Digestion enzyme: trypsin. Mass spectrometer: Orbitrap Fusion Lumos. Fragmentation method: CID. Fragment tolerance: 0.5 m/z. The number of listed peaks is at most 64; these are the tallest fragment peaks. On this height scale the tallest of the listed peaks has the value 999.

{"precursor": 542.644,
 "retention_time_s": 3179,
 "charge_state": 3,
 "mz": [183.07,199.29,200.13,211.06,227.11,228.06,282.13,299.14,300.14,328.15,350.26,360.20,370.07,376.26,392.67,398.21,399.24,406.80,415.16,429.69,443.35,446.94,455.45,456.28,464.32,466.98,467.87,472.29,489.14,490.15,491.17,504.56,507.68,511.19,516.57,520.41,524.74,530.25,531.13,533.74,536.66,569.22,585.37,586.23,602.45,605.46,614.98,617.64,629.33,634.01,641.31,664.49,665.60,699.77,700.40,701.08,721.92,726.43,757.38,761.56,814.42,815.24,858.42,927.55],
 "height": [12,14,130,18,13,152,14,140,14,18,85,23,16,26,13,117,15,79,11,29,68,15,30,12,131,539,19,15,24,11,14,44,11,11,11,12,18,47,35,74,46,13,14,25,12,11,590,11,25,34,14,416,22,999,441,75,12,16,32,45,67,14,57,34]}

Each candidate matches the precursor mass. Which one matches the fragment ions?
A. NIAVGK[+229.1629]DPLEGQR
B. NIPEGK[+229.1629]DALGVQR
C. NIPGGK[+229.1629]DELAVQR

Option A: NIAVGK[+229.1629]DPLEGQR.

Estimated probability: 0.99
Peak labels: 360.20: y3 | 489.14: y4 | 350.26: y6^2 | 814.42: y7 | 586.23: y8^2 | 614.98: y9^2 | 664.49: y10^2 | 699.77: y11^2 | 466.98: y11^3 | 228.06: b2 | 299.14: b3 | 398.21: b4 | 406.80: b6^2 | 927.55: b7 | 464.32: b7^2 | 634.01: b10^2 | 200.13: a2 | 536.66: precursor-H2O^3 | 399.24: b4 M+1 | 815.24: y7 M+1